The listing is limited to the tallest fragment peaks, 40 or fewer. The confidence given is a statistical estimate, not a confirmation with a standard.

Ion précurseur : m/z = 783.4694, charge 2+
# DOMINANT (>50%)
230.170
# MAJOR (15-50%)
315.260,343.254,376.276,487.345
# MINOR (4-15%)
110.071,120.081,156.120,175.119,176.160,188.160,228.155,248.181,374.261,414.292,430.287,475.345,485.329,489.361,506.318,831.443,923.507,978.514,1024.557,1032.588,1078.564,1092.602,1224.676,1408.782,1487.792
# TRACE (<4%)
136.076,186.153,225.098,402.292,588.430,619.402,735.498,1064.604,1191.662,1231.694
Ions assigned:
ion	m/z
y1	376.276
y2	475.345
y3	588.430
y4	735.498
b1	343.254
b2	414.292
b3	485.329
b7	831.443
b8	978.514
a1	315.260
Imm-F	120.081
whole tag	230.170
Candidate: (+229.16)-IAAGSSDFLVK(+229.16), confident
Formula: C66[13C]8H122N14[15N]2O20; Calculated monoisotopic mass: 1564.9230 Da; Matched intensity: 55%; Species: Homo sapiens; Measured neutral mass: 1564.924 Da; Order taken from the database: G4-D7

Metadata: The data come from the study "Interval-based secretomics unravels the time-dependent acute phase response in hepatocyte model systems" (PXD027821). The sample under study is from Homo sapiens. Secretomes dried, processed by SP3, digested with trypsin/LysC, TMT-labelled, pooled, high-pH reversed-phase fractionated into 8 fractions; nanoLC C18 50 cm, DDA on Q Exactive Plus or Orbitrap Fusion Lumos. Recorded for this sample: material: secretome (cell culture supernatant). The protease here was trypsin.